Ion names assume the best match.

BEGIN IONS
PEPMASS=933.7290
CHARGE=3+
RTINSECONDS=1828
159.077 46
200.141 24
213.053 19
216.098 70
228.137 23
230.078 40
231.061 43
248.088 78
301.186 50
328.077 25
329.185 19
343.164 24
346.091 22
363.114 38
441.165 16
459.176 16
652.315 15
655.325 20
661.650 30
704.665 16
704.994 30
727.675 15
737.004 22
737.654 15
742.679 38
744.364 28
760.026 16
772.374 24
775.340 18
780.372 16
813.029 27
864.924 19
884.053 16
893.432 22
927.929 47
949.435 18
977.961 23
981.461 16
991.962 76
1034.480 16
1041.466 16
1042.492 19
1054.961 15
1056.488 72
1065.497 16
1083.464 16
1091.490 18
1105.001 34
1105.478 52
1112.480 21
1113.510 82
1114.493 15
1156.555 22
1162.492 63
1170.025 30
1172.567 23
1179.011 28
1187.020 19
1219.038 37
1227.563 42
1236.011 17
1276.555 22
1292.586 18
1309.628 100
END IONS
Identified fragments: b13+ (1309.628); b23-H3PO4++ (1113.510); y2+ (248.088); b21-H3PO4++ (991.962); b22-H3PO4++ (1056.488); b3+ (216.098); b23++ (1162.492); b22++ (1105.478); a4+ (301.186); b20-H3PO4++ (927.929); b2+ (159.077); y2-NH3+ (231.061); b25-H3PO4++ (1227.563); y2-H2O+ (230.078); y3+ (363.114); b24++ (1219.038); b8+ (744.364); int(NL-CO) (200.141); int(NLD) (343.164); b15++ (772.374); b12+ (1172.567); int(NL) (228.137); b19++ (893.432); b25++ (1276.555); y3-NH3+ (346.091); b13++ (655.325); b4+ (329.185); b18++ (864.924); y23-H3PO4++ (1187.020); y23++ (1236.011); y4-NH3+ (459.176)
Top candidate: TGGIGDSRPPSFHPHAGGGS(ph)QENLDND
How sure: almost certain
Modified residues: phosphorylation on S20
Molecular formula: C112H168N37O46P
Bonds covered: 13 of 26
Order not fixed by the main ion series: T1-G2, G5-R8, P9-F12, P14-H15, A16-G18, S20-E22, N26-D27

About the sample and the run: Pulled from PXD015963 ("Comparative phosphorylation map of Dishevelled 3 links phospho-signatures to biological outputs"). Biological source: Homo sapiens. FLAG-DVL3 immunoprecipitation, SDS-PAGE band excision, trypsin then chymotrypsin in-gel digestion; 1/10 analysed directly, 9/10 TiO2 phosphopeptide enriched; nanoLC C18 65 min gradient, Orbitrap Elite top10 DDA with HCD. enzyme=trypsin. Instrument: LTQ Orbitrap Elite (fragmentation by HCD).